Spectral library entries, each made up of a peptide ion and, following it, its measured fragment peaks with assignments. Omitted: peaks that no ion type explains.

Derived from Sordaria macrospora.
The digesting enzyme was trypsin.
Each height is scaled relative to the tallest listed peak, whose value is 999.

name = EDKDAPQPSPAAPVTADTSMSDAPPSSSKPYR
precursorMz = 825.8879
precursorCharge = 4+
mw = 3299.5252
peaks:
240.13,107 = internal PAA
353.18,47 = internal PSPA
424.22,67 = internal PSPAA
435.23,125 = y3
484.24,70 = internal PVTAD
541.22,166 = b5-H2O
559.24,91 = b5
766.34,191 = b7-H2O
784.35,295 = b7
921.48,225 = y8
950.42,38 = b9-H2O
951.41,43 = b9-NH3
968.42,100 = b9
1018.53,999 = y9
1089.57,376 = y10
1189.53,64 = b12-H2O
1204.59,65 = y11
1207.56,85 = b12
1291.63,183 = y12
1422.67,53 = y13
1509.70,48 = y14
1610.75,80 = y15
1725.76,123 = y16
1796.79,75 = y17
1897.83,187 = y18
2075.96,49 = y20-H2O
2093.97,607 = y20
2165.02,123 = y21
2333.10,406 = y23
2517.17,98 = y25
$$$$
Reliability: 99%

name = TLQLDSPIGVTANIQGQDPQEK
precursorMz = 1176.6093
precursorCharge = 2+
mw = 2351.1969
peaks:
187.14,168 = a2
215.14,122 = b2
242.15,132 = internal LQ
343.20,330 = b3
355.16,69 = internal PQE
357.18,130 = internal QLD
456.28,80 = b4
501.27,999 = y4
571.31,96 = b5
616.29,191 = y5
640.33,86 = b6-H2O
658.34,140 = b6
737.39,51 = b7-H2O
801.37,445 = y7
850.46,61 = b8-H2O
868.48,52 = b8
912.41,245 = y8-NH3
929.43,198 = y8
1024.57,106 = b10
1042.52,180 = y9
1156.56,277 = y10
1227.60,264 = y11
1328.64,825 = y12
1484.73,658 = y14
1694.87,509 = y16
1781.91,70 = y17
2010.01,81 = y19
$$$$
Reliability: 99%

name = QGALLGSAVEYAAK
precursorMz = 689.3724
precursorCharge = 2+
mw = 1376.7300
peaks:
101.07,40 = a1
129.10,71 = y1-H2O
136.08,97 = imm. Y
147.11,72 = y1
168.08,54 = b2-H2O
186.09,175 = b2
218.15,94 = y2
239.11,86 = b3-H2O
240.10,117 = b3-NH3
242.15,100 = internal GAL
257.12,437 = b3
289.19,126 = y3
342.21,54 = a4
352.20,120 = b4-H2O
353.18,215 = b4-NH3
370.21,113 = b4
452.25,189 = y4
465.28,48 = b5-H2O
466.27,63 = b5-NH3
581.29,104 = y5
680.37,201 = y6
751.39,67 = y7
838.43,139 = y8
895.45,999 = y9
908.48,95 = b10-H2O
1008.53,385 = y10
1071.54,50 = b11-H2O
1121.61,181 = y11
1192.64,65 = y12
1213.63,36 = b13-H2O
1249.66,54 = y13
$$$$
Reliability: 99%

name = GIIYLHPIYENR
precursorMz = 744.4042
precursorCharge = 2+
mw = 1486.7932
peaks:
110.07,100 = imm. H
136.08,39 = imm. Y
143.12,62 = a2
171.11,63 = b2
175.12,51 = y1
284.20,236 = b3
289.16,84 = y2
414.21,52 = internal YLH
419.27,55 = a4
447.26,126 = b4
455.73,35 = y7-H2O 2+
464.73,51 = y7 2+
560.34,33 = b5
669.41,64 = a6
694.35,47 = y5
697.40,98 = b6
774.37,34 = y6-NH3
791.41,999 = y6
928.46,474 = y7
1041.55,200 = y8
1204.61,161 = y9
$$$$
Reliability: 99%

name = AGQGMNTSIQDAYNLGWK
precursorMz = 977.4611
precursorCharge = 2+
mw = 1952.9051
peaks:
147.11,150 = y1
159.09,130 = imm. W
186.09,137 = internal GQ
243.11,74 = internal GQG
257.12,106 = b3
314.15,211 = b4
333.19,180 = y2
390.21,610 = y3
428.16,112 = b5-NH3
445.19,126 = b5
503.30,330 = y4
542.20,188 = b6-NH3
559.23,100 = b6
617.34,409 = y5
643.25,108 = b7-NH3
660.28,120 = b7
729.29,97 = b8-H2O
780.41,399 = y6
842.38,89 = b9-H2O
851.44,543 = y7
966.47,613 = y8
1076.51,85 = y9-H2O
1077.50,418 = y9-NH3
1094.53,947 = y9
1207.61,599 = y10
1294.64,999 = y11
1377.67,86 = y12-H2O
1395.68,641 = y12
1492.72,196 = y13-NH3
1509.73,637 = y13
1697.80,274 = y15
$$$$
Reliability: 99%

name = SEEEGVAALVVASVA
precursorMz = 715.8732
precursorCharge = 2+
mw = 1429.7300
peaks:
159.11,240 = internal SV-CO
187.11,697 = internal SV
189.09,316 = a2
189.12,255 = y2
199.14,101 = internal VV
217.08,609 = b2
241.08,98 = internal EE-H2O
256.17,93 = internal AAL
258.14,182 = y3-H2O
259.09,132 = internal EE
346.12,254 = b3
355.23,158 = internal VAAL
357.21,92 = internal VVAS
613.24,144 = b6-H2O
631.26,211 = b6
684.28,107 = b7-H2O
702.29,131 = b7
755.32,222 = b8-H2O
773.33,562 = b8
886.41,999 = b9
967.47,196 = b10-H2O
985.48,781 = b10
1084.55,105 = b11
$$$$
Reliability: 99%